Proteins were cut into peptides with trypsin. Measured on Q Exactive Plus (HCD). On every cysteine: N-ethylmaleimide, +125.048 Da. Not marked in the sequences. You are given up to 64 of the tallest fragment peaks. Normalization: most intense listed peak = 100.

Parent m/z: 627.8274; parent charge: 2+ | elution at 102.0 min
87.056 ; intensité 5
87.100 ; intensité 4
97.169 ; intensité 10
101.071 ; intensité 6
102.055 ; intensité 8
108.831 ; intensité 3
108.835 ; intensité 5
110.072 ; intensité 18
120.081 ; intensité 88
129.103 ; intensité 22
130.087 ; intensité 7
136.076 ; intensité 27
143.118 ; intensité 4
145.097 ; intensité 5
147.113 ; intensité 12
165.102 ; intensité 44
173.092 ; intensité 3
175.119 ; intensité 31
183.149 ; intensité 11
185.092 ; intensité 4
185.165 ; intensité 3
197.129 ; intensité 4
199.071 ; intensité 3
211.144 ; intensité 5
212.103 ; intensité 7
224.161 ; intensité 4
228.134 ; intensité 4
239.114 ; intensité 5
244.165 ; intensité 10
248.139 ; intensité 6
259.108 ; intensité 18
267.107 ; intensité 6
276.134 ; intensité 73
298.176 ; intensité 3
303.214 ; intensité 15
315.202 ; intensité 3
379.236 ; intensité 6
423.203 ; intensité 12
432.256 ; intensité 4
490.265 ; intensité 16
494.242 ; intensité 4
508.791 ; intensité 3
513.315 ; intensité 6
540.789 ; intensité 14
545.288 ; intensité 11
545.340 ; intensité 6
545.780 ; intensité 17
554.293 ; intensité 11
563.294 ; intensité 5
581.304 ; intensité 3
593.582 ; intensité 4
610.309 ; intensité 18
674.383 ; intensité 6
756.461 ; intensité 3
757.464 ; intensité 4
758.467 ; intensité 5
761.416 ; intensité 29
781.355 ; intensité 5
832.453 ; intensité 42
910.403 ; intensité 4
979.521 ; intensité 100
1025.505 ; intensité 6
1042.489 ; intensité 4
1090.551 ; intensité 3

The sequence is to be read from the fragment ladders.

Precursor m/z = 627.8274, charge = 2+, neutral mass = 1253.640 Da.

y series, read from the C-terminus, beginning at water plus a proton (19.018):
y1 175.119: +156.101 = R
y2 303.214: +128.095 = K
y3 432.256: +129.042 = E
y4 545.340: +113.084 = L/I
y5 674.383: +129.043 = E
y6 761.416: +87.033 = S
y7 832.453: +71.037 = A
y8 979.521: +147.068 = F
Intact peptide (MH+) less the final y ion: 275.13 = a mass that would fit F + Q, or K + M(+15.99)

b ladder (N-terminus first), start = proton (1.007):
b2 276.134: +275.127 = a mass that would fit F + Q, or K + M(+15.99)
b3 423.203: +147.069 = F
b4 494.242: +71.039 = A

These singly charged ions give only part of the sequence: <gap 275.127>FASELEKR. Leu and Ile weigh the same, so both are written L.

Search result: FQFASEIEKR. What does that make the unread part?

275.127: FQ, 275.127 by calculation
The peptide's calculated mass is 1253.640 Da.

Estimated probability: 0.99
Annotation: immonium Q (101.07); immonium E (102.06); immonium F (120.08); y1 (175.12); a2 (248.14); b2-NH3 (259.11); b2 (276.13); y2 (303.21); b3 (423.20); y3 (432.26); y8(2+) (490.27); b4 (494.24); y9-H2O(2+) (545.29); y4 (545.34); y9-NH3(2+) (545.78); y9(2+) (554.29); y5 (674.38); y6 (761.42); y7 (832.45); y8 (979.52); y9-NH3 (1090.55)